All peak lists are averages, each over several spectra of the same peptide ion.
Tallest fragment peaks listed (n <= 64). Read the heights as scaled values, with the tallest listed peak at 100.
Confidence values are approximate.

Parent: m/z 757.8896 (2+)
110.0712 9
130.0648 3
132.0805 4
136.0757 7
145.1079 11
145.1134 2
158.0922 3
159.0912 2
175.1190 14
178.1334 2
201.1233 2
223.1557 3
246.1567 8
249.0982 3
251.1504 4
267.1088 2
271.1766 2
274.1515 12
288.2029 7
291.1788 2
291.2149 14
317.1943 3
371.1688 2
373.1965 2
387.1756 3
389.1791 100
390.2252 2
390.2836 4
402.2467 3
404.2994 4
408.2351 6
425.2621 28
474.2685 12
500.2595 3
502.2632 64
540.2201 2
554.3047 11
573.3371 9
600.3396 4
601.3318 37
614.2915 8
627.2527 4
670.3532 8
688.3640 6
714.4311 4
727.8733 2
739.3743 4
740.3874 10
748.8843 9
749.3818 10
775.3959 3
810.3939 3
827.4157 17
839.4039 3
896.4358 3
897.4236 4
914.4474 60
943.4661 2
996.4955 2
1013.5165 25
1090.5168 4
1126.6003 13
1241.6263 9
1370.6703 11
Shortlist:
1. [iTRAQ4plex]-EDLVSSWEHIR (99%)
Modified residues: an iTRAQ 4-plex tag on the N-terminus
Formula: C64[13C]3H103N18[15N]O21
Explained intensity: 86%
Cleavages seen: 10 of 10
Order taken from the database: none
Marked peaks:
m/z 110.0712: immonium H
m/z 145.1079: intact tag
m/z 158.0922: y1-NH3
m/z 159.0912: immonium W
m/z 175.1190: y1
m/z 223.1557: internal-HI-CO
m/z 246.1567: a1
m/z 249.0982: internal-EH-H2O
m/z 251.1504: internal-HI
m/z 267.1088: internal-EH
m/z 271.1766: y2-NH3
m/z 274.1515: b1
m/z 288.2029: y2
m/z 371.1688: b2-H2O
m/z 389.1791: b2
m/z 408.2351: y3-NH3
m/z 425.2621: y3
m/z 474.2685: a3
m/z 502.2632: b3
m/z 540.2201: internal-SWEH
m/z 554.3047: y4
m/z 573.3371: a4
m/z 601.3318: b4
m/z 614.2915: b9++
m/z 670.3532: b5-H2O
m/z 688.3640: b5
m/z 740.3874: y5
m/z 748.8843: p-H2O++
m/z 749.3818: p-NH3++
m/z 775.3959: b6
m/z 810.3939: y6-NH3
m/z 827.4157: y6
m/z 896.4358: y7-H2O
m/z 897.4236: y7-NH3
m/z 914.4474: y7
m/z 943.4661: b7-H2O
m/z 996.4955: y8-NH3
m/z 1013.5165: y8
m/z 1090.5168: b8
m/z 1126.6003: y9
m/z 1241.6263: y10

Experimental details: The sample material stems from Plasmodium falciparum. The fragmentation method was HCD.